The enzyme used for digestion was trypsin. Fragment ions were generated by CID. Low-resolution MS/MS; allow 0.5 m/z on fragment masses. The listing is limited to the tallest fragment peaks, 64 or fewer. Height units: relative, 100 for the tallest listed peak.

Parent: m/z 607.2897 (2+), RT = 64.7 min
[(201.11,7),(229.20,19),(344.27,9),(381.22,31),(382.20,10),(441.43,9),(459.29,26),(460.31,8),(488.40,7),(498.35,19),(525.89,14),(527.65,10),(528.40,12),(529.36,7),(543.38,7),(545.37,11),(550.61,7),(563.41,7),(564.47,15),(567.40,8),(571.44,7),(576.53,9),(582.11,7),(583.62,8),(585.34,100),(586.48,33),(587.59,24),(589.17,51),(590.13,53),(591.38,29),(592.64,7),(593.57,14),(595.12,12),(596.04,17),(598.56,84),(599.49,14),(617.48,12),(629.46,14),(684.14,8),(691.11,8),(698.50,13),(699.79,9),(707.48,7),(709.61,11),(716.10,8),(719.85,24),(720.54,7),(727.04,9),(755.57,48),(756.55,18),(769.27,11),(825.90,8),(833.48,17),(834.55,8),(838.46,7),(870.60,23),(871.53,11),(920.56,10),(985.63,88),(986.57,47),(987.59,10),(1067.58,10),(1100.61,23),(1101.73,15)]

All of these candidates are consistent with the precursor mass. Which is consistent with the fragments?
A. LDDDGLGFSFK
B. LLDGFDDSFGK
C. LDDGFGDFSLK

A fits best. Count of matched b and y ions: 16 for A, 4 for B and 8 for C.

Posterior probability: 0.99
Peaks accounted for: y5 585.34; y9 985.63; precursor-H2O++ 598.56; y7 755.57; y9 M+1 986.57; y5 M+1 586.48; y3 381.22; b4 459.29; y8 870.60; y10 1100.61; b2 229.20; b5-H2O 498.35; y7 M+1 756.55; b8 833.48; y10 M+1 1101.73; b6 629.46; y6 698.50; y4 528.40; y8 M+1 871.53; b9 920.56; b10 1067.58; y3 M+1 382.20; b3 344.27; b4-H2O 441.43; y5-H2O 567.40; b8 M+1 834.55; b4 M+1 460.31; a2 201.11; a5 488.40